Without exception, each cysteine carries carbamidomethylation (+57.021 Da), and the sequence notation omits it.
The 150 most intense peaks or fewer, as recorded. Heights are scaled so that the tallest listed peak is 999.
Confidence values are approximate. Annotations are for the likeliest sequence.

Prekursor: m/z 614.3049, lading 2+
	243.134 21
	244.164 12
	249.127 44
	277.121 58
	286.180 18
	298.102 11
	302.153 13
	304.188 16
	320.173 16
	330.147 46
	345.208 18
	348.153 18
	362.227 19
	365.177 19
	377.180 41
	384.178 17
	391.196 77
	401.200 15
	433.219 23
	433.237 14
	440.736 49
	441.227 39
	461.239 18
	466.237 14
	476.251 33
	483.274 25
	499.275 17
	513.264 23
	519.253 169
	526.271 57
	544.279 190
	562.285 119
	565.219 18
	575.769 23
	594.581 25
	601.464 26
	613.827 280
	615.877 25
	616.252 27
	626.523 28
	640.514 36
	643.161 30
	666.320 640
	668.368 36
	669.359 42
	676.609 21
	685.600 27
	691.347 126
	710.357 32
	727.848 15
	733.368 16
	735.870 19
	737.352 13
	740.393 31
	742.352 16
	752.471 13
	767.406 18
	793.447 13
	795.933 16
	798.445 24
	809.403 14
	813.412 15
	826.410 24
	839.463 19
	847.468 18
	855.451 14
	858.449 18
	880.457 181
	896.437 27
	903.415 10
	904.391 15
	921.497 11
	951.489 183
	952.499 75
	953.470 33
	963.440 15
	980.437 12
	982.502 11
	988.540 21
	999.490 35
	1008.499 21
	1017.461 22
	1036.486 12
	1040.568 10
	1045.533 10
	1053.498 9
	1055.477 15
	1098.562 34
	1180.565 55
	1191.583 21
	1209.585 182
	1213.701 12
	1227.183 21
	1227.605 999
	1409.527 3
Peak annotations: 391.196 y3 +SER | 519.253 y4 +Q | 666.320 y5 +F | 880.457 y6 +K(hib) | 440.736 y6^2 | 951.489 y7 +A | 476.251 y7^2 | 1098.562 y8 +F | 277.121 b2 +EF | 348.153 b3 +A | 562.285 b4 +K(hib) | 1053.498 b8 | 330.147 b3-H2O | 544.279 b4-H2O | 691.347 b5-H2O | 249.127 a2 | 1227.605 precursor | 952.499 y7+i
Peptide candidates:
  EFAK(hib)FQSER (90%)
PTMs: hydroxyisobutyrylation on K4
Theoretical neutral mass: 1226.5932 Da
Error: +1.7 ppm
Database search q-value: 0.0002
Protein: Integrin beta-5 (Itgb5, O70309)
Position in protein: 753-761
Observed mass: 1226.595 Da
Order not fixed by the main ion series: S7-E8

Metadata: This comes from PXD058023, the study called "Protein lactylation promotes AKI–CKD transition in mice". The sample material stems from Mus musculus. Sample conditions: material: kidney. Enzyme used for proteolysis: trypsin. Spectrometer: timsTOF Pro. Peaks come from MaxQuant's processed lists, in which most multiply charged fragments are given as 1+.